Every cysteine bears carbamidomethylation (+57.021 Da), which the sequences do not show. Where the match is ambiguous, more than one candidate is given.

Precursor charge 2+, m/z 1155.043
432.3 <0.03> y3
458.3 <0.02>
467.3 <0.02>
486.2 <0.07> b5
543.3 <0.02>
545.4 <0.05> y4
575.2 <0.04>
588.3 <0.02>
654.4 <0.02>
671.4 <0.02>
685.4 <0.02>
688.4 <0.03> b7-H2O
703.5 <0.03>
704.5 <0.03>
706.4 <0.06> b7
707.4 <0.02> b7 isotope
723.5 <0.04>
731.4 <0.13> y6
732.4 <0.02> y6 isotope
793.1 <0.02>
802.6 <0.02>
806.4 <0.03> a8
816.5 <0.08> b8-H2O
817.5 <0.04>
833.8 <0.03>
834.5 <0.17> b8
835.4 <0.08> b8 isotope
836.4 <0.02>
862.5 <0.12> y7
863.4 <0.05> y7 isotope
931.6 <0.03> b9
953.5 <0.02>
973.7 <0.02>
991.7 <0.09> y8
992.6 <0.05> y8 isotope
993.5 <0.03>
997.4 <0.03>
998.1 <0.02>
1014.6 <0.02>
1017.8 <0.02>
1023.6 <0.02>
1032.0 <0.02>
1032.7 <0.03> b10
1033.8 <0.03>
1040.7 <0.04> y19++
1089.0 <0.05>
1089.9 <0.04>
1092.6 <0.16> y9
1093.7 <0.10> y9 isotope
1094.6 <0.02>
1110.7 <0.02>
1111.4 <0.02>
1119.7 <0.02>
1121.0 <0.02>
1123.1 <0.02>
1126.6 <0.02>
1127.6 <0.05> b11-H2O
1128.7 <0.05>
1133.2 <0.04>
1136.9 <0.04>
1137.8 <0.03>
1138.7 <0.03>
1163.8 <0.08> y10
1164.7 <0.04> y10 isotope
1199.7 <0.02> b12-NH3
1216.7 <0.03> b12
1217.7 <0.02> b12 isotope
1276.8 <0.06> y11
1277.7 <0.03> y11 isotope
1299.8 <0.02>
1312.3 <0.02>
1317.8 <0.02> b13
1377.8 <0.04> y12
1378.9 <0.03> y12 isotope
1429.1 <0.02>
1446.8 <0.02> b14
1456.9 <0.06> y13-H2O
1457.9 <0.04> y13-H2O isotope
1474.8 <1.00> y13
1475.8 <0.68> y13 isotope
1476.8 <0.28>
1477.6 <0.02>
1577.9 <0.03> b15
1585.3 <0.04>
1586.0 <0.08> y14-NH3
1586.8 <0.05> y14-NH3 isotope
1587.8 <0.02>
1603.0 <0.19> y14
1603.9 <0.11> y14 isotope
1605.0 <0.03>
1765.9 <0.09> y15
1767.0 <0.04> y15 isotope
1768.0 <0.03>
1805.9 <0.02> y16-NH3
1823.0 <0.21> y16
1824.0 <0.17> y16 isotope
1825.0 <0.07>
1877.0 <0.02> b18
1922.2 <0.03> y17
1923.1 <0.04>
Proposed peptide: MPSAVGYQPTLATEMGQ(deam)LQER as its M+1 isotope - good, 90%
Elemental formula: C98H158N26O34S2 | Intensity explained: 74% | Bonds covered: 15 of 20 | Taxon: Bacillus subtilis | Precursor neutral mass: 2308.071 Da (M+1 peak)

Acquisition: Material from Bacillus subtilis subsp. subtilis str. 168 was analysed. Experimental condition: strain: 168 trp+; material: cells (intracellular proteins); extract: Arg-C digest; method: LTQ Orbitrap Elite, CID. The method of fragmentation was CID. Fragments were measured at unit resolution, so match them within 0.5 m/z.